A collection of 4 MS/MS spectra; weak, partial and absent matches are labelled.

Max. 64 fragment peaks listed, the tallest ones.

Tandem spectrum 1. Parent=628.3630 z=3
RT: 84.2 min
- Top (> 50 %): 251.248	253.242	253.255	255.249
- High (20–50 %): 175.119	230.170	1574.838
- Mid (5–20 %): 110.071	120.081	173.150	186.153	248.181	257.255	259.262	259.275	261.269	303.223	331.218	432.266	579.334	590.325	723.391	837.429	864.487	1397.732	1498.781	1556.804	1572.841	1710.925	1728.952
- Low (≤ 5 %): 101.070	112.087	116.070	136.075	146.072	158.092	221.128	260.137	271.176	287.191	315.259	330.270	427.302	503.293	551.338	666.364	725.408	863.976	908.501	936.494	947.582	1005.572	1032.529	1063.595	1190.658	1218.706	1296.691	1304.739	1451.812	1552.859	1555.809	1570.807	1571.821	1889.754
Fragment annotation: 175.119 y1 | 503.293 y4 | 590.325 y5 | 947.582 y6 | 1304.739 y10 | 1451.812 y11 | 1552.859 y12 | 331.218 b1 | 432.266 b2 | 579.334 b3 | 666.364 b4 | 723.391 b5 | 837.429 b6 | 936.494 b7 | 158.092 y1-NH3 | 271.176 y2-NH3 | 725.408 b10-H2O²⁺ | 303.223 a1 | 551.338 a3 | 908.501 a7 | 101.070 Imm-Q | 112.087 Imm-R-NH3 | 120.081 Imm-F | 230.170 tag ion
Peptide: (+229.16)-TTFSGNVK(+229.16)SSQLR - 75%

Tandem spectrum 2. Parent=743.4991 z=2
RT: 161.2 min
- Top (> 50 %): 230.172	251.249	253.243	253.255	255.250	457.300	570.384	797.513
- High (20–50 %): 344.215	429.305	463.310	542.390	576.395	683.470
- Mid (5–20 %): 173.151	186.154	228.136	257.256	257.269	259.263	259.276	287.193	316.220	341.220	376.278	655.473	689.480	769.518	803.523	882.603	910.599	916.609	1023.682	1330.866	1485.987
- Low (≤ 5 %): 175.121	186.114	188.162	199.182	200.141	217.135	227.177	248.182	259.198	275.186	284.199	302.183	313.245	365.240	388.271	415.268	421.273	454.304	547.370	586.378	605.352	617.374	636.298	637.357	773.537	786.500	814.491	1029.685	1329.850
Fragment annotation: 376.278 y1 | 463.310 y2 | 576.395 y3 | 689.480 y4 | 803.523 y5 | 916.609 y6 | 1029.685 y7 | 287.193 b1 | 344.215 b2 | 457.300 b3 | 570.384 b4 | 683.470 b5 | 797.513 b6 | 910.599 b7 | 1023.682 b8 | 786.500 y5-NH3 | 259.198 a1 | 316.220 a2 | 429.305 a3 | 542.390 a4 | 655.473 a5 | 769.518 a6 | 882.603 a7 | 1485.987 parent | 284.199 internal GLI | 341.220 internal IIN | 454.304 internal LIIN | 230.172 tag ion
Peptide: (+229.16)-GGLIINILSK(+229.16) - 75%

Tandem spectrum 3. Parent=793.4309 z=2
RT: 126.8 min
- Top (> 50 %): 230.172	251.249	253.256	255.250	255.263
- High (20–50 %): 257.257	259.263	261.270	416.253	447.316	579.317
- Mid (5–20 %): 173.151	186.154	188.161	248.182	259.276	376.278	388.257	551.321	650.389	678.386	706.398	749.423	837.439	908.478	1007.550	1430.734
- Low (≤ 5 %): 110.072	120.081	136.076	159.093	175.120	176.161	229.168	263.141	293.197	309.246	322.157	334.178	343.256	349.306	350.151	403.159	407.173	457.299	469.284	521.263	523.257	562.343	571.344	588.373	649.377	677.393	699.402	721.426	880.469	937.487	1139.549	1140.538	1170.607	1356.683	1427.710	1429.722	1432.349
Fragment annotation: 376.278 y1 | 447.316 y2 | 562.343 y3 | 649.377 y4 | 706.398 y5 | 837.439 y6 | 908.478 y7 | 1007.550 y8 | 1170.607 y9 | 416.253 b1 | 579.317 b2 | 678.386 b3 | 749.423 b4 | 880.469 b5 | 937.487 b6 | 1139.549 b8 | 388.257 a1 | 551.321 a2 | 650.389 a3 | 721.426 a4 | 334.178 internal YVA | 136.076 Imm-Y | 159.093 Imm-W | 230.172 tag ion
Peptide: (+229.16)-WYVAMGSDAK(+229.16) - 75%

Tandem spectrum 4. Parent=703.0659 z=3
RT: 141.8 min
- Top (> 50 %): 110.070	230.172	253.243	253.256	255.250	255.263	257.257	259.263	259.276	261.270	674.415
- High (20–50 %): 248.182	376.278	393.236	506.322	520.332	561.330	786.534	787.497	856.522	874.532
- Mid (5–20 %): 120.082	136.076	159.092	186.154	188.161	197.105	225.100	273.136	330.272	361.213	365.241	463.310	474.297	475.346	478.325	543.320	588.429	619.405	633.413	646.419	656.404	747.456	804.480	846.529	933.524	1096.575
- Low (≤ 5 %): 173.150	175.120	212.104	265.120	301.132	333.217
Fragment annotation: 376.278 y1 | 463.310 y2 | 520.332 y3 | 633.413 y4 | 747.456 y5 | 804.480 y6 | 933.524 y7 | 361.213 b1 | 474.297 b2 | 561.330 b3 | 674.415 b4 | 787.497 b5 | 874.532 b6 | 543.320 b3-H2O | 656.404 b4-H2O | 856.522 b6-H2O | 333.217 a1 | 646.419 a4 | 110.070 Imm-H | 136.076 Imm-Y | 230.172 tag ion
Peptide: (+229.16)-MLSLLSHYEGNLGSK(+229.16) - 75%

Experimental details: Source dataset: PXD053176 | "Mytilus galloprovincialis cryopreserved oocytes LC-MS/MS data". The material is from Mytilus galloprovincialis. The study tests how two cryoprotectants, dimethyl sulfoxide and ethylene glycol, affect Mediterranean mussel oocytes, either alone with flash freezing or followed by monitored slow freezing, against seawater controls. Oocytes from four females were split into five treatments. The 20 samples were TMT-labelled and pooled, so each run holds a mix of conditions. Recorded for this sample: material: oocytes; multiplexed conditions: seawater control, DMSO 1.5 M, ethylene glycol 1.5 M, each cryoprotectant with flash freezing or monitored slow freezing; fraction: 8. Proteolysis was carried out with trypsin. Acquisition instrument: LTQ Orbitrap Elite.